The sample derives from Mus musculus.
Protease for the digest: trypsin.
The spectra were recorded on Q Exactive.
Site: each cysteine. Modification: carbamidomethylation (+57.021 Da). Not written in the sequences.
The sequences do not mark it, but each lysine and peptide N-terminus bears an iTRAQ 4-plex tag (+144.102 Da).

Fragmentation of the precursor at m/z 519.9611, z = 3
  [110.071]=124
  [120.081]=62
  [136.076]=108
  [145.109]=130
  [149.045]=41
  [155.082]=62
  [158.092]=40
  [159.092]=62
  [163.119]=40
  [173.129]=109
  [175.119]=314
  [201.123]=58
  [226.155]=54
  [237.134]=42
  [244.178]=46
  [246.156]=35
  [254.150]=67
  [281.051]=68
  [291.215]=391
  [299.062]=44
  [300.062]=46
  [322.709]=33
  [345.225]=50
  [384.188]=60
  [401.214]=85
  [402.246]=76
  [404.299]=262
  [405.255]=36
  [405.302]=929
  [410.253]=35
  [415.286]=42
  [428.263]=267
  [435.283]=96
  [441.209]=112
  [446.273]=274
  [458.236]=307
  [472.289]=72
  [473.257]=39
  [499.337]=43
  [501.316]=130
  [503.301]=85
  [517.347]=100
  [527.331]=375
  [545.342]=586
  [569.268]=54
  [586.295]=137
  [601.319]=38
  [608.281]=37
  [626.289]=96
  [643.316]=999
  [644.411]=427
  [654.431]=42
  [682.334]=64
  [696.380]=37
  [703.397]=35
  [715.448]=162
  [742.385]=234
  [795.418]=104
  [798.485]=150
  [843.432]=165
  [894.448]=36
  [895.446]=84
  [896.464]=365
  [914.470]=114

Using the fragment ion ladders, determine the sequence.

The neutral mass of the precursor (m/z 519.9611, 3+) is 1556.861 Da.

y series from the C-terminal end, starting value H2O + H+ (19.018):
y1 175.119: +156.101 = R
y3 401.214: +226.095 = possibly E + P
y4 458.236: +57.022 = G
y5 586.295: +128.059 = Q
y6 643.316: +57.021 = G
y7 742.385: +99.069 = V
y8 843.432: +101.047 = T
y9 914.470: +71.038 = A
The whole peptide (MH+) lies 643.40 above the last y ion, matching a stretch of undetermined residues

Take a proton (1.007) as the start and read the b series from the N-terminus:
b1 244.178: +243.171 = V with the terminal +144.10
b2 345.225: +101.047 = T
b3 446.273: +101.048 = T
b4 545.342: +99.069 = V
b5 644.411: +99.069 = V
b6 715.448: +71.037 = A

Sequence with mass gaps: VTTVVATVGQG{226.095}R.

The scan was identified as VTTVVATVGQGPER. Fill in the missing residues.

226.095 Da is PE, whose residues add up to 226.095.
The whole peptide comes to 1556.864 Da, against 1556.861 measured.

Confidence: 99%
Peaks accounted for: 145.109 = whole tag | 155.082 = int. GP | 158.092 = y1-NH3 | 173.129 = int. TV-CO | 175.119 = y1 | 201.123 = int. TV | 244.178 = b1 | 345.225 = b2 | 384.188 = y3-NH3 | 401.214 = y3 | 428.263 = b3-H2O | 441.209 = y4-NH3 | 446.273 = b3 | 458.236 = y4 | 517.347 = a4 | 527.331 = b4-H2O | 545.342 = b4 | 569.268 = y5-NH3 | 586.295 = y5 | 626.289 = y6-NH3 | 643.316 = y6 | 644.411 = b5 | 715.448 = b6 | 742.385 = y7 | 798.485 = b7-H2O | 843.432 = y8 | 896.464 = y9-H2O | 914.470 = y9